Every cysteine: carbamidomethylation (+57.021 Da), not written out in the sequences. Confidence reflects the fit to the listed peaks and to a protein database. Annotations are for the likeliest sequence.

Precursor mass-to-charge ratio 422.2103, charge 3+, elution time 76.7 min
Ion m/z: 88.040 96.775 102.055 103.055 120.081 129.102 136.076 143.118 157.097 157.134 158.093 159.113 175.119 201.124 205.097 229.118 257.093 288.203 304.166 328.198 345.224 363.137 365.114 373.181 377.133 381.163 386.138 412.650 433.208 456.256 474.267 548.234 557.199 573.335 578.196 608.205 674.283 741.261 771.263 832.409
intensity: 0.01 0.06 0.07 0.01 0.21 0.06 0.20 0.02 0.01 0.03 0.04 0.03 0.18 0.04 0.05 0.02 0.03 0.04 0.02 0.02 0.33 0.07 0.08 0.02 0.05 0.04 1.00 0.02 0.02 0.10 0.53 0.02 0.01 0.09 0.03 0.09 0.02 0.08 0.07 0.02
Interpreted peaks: Imm-D 88.04 | Imm-E 102.06 | Imm-F 120.08 | int. GV-CO 129.10 | int. GV 157.10 | y1-NH3 158.09 | y1 175.12 | int. VE-CO 201.12 | b2 205.10 | int. VE 229.12 | y2 288.20 | b3 304.17 | y3-NH3 328.20 | y3 345.22 | b4 433.21 | y4-H2O 456.26 | y4 474.27 | b5 548.23 | y5 573.34 | b7-H2O 674.28 | y8 832.41
Possible sequences:
1) FGVEDGSVEGLR, probability 99%
PTMs: none
From protein: Trigger factor (tig, P0A851)
Protein's organism: Escherichia coli
Measured neutral mass: 1263.609 Da

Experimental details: Species listed for the study: Escherichia coli and Bacillus subtilis subsp. subtilis 6051-HGW. Sample conditions: strain: K12; material: cells; medium: M9 minimal medium with glucose; treatment: glucose-2-13C labeling; dose: 0% 13C2 glucose (natural abundance). Proteolysis: trypsin. Precursors were fragmented using HCD; instrument: Q Exactive Plus.